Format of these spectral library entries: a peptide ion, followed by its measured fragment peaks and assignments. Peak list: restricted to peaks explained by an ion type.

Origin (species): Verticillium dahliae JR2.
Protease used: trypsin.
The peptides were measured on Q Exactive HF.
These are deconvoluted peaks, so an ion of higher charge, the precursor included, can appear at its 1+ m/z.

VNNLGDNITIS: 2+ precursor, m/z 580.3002
[86.097, 100] "imm L/I"
[106.050, 2] "y1"
[187.144, 24] "int IT-CO"
[197.092, 3] "b2-NH3"
[197.128, 6] "int IT-H2O"
[200.140, 3] "int NL-CO"
[201.123, 3] "y2-H2O"
[214.119, 17] "b2"
[215.138, 10] "int IT"
[219.135, 13] "y2"
[228.134, 6] "int NL"
[229.094, 3] "int NN"
[230.078, 3] "int DN"
[311.137, 2] "b3-NH3"
[320.182, 2] "y3"
[328.162, 16] "b3"
[342.177, 6] "int NNL"
[400.184, 7] "int NLGD"
[441.244, 8] "b4"
[613.300, 3] "b6"
[710.310, 12] "b7-NH3"
[727.335, 12] "b7"
[823.390, 7] "b8-NH3"
[840.424, 2] "b8"
[923.451, 6] "b9-H2O"
Est. probability: 0.99

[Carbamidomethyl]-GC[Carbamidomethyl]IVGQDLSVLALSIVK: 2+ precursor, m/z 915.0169
[129.103, 3] "y1-H2O"
[201.124, 3] "int LS"
[246.182, 9] "y2"
[247.086, 14] "a2"
[275.081, 84] "b2"
[301.116, 2] "int GQD"
[359.266, 3] "y3"
[360.173, 3] "a3"
[388.165, 51] "b3"
[446.298, 15] "y4"
[487.234, 14] "b4"
[559.378, 12] "y5"
[630.421, 17] "y6"
[743.508, 18] "y7"
[787.347, 3] "b7"
[842.573, 7] "y8"
[929.604, 19] "y9"
[1042.686, 16] "y10"
[1157.714, 29] "y11"
[1285.774, 14] "y12"
[1342.793, 100] "y13"
[1441.859, 48] "y14"
[1554.938, 10] "y15"
Est. probability: 0.90

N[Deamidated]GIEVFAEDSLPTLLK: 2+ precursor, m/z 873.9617
[120.081, 15] "imm F"
[129.101, 4] "y1-H2O"
[143.118, 5] "int GI-CO"
[145.060, 5] "a2"
[147.113, 6] "y1"
[171.112, 5] "int GI"
[201.122, 6] "int SL"
[229.116, 4] "int EV"
[243.133, 24] "int IE"
[258.145, 29] "a3"
[260.198, 5] "y2"
[286.137, 26] "b3"
[294.179, 6] "int LPT-H2O"
[312.191, 20] "int LPT"
[387.188, 16] "a4"
[397.170, 7] "b4-H2O"
[415.181, 44] "b4"
[425.278, 7] "int LPTL"
[486.256, 16] "a5"
[514.252, 20] "b5"
[571.380, 100] "y5"
[643.310, 4] "b6-H2O"
[684.456, 4] "y6"
[771.501, 15] "y7"
[886.519, 22] "y8"
[1015.557, 29] "y9"
[1086.599, 68] "y10"
[1233.669, 98] "y11"
[1332.734, 21] "y12"
[1443.790, 5] "y13-H2O"
[1461.784, 7] "y13"
Est. probability: 0.98

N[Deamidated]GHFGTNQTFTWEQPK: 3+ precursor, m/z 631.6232
[147.113, 8] "y1"
[159.092, 34] "imm W"
[221.129, 16] "int TF-CO"
[226.155, 14] "y2-H2O"
[244.166, 62] "y2"
[249.123, 7] "int TF"
[258.109, 5] "int EQ"
[260.140, 17] "int TW-CO"
[282.117, 7] "a3"
[288.135, 26] "int TW"
[310.114, 27] "b3"
[316.128, 16] "int WE"
[354.213, 18] "y3-H2O"
[355.196, 31] "y3-NH3"
[372.224, 15] "y3"
[429.187, 17] "b8++"
[457.184, 15] "b4"
[470.702, 6] "b9-H2O++"
[483.257, 13] "y4-H2O"
[501.267, 28] "y4"
[514.206, 7] "b5"
[597.240, 17] "b6-H2O"
[615.248, 19] "b6"
[687.346, 58] "y5"
[690.340, 5] "y11++"
[711.282, 6] "b7-H2O"
[712.274, 6] "b7-NH3"
[729.294, 10] "b7"
[788.396, 100] "y6"
[857.351, 20] "b8"
[935.461, 54] "y7"
[940.385, 23] "b9-H2O"
[958.401, 6] "b9"
[1036.504, 20] "y8"
Est. probability: 0.95